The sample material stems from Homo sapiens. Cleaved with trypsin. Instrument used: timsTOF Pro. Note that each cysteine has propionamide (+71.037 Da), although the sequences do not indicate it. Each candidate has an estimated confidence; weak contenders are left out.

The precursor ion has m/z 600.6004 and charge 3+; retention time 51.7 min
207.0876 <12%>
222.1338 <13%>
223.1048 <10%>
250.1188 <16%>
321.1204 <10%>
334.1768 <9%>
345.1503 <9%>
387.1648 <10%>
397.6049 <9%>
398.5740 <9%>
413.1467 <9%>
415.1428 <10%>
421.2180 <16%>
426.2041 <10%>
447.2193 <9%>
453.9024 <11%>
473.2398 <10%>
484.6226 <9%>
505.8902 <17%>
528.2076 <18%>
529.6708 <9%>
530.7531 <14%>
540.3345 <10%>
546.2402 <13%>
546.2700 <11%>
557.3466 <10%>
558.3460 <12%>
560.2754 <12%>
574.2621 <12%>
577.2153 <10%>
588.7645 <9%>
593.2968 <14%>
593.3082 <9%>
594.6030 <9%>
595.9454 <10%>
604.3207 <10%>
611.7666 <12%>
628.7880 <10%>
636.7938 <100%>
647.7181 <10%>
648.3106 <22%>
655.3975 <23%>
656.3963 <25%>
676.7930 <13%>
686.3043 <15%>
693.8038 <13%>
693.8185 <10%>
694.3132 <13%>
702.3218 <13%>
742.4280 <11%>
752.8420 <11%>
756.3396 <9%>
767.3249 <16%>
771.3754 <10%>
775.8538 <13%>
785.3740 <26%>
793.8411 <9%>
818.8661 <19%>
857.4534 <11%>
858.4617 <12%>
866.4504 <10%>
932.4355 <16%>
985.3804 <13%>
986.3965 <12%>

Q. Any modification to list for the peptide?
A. No, nothing to report.

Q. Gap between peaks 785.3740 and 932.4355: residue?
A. They sit 147.0615 apart, and that matches phenylalanine (F) (residue mass 147.0684).

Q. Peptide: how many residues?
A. Its length is 14 residues.

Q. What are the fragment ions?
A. 648.31 [y5]; 785.37 [y6 +H]; 932.44 [y7 +F]; 530.75 [y8(2+) +Q]; 636.79 [y10(2+) +PD]; 693.82 [y11(2+) +N]; 818.87 [y13(2+) +SY]; 546.24 [y13(3+)]; 528.21 [b4]; 223.10 [a2]; 594.60 [precursor-H2O(3+)]

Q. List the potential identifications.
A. YSYNPDQFHNMDLR
Conf.: near certain
Other candidates: none in contention